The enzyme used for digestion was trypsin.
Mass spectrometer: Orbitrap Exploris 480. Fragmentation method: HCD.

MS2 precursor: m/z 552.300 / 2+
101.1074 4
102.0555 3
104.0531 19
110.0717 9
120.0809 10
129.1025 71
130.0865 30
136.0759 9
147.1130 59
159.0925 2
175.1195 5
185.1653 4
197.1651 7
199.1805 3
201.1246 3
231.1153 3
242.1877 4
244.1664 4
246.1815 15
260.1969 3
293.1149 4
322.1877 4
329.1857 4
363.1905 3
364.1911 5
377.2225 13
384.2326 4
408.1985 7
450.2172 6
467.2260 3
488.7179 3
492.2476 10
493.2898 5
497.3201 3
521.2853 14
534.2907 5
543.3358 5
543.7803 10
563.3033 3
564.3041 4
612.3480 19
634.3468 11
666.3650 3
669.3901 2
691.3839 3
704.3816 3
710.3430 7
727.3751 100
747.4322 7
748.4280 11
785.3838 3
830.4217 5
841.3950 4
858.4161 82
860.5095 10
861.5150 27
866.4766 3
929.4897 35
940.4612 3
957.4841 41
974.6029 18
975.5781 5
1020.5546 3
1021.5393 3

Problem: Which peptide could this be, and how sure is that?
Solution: RLNLDDMVK
Certainty: high, 99%

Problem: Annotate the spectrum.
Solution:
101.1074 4 imm(K)
102.0555 3 ?
104.0531 19 imm(M)
110.0717 9 ?
120.0809 10 ?
129.1025 71 y1-H2O
130.0865 30 y1-NH3
136.0759 9 ?
147.1130 59 y1
159.0925 2 ?
175.1195 5 ?
185.1653 4 ?
197.1651 7 ?
199.1805 3 ?
201.1246 3 ?
231.1153 3 internal MV
242.1877 4 ?
244.1664 4 ?
246.1815 15 y2
260.1969 3 ?
293.1149 4 ?
322.1877 4 ?
329.1857 4 ?
363.1905 3 ?
364.1911 5 b6^2
377.2225 13 y3
384.2326 4 b3
408.1985 7 ?
450.2172 6 ?
467.2260 3 ?
488.7179 3 ?
492.2476 10 y4
493.2898 5 ?
497.3201 3 b4
521.2853 14 ?
534.2907 5 ?
543.3358 5 ?
543.7803 10 p-NH3^2
563.3033 3 ?
564.3041 4 ?
612.3480 19 b5
634.3468 11 ?
666.3650 3 ?
669.3901 2 ?
691.3839 3 ?
704.3816 3 ?
710.3430 7 b6-NH3
727.3751 100 b6
747.4322 7 ?
748.4280 11 ?
785.3838 3 ?
830.4217 5 a7
841.3950 4 b7-NH3
858.4161 82 b7
860.5095 10 ?
861.5150 27 ?
866.4766 3 ?
929.4897 35 a8
940.4612 3 b8-NH3
957.4841 41 b8
974.6029 18 ?
975.5781 5 ?
1020.5546 3 ?
1021.5393 3 ?
Probably mixed in: KLLLAISTDK, charge 2, m/z 551.35; its peaks: b2 242.1877; y3 363.1905; y4 450.2172; y5 563.3033; y8 860.5095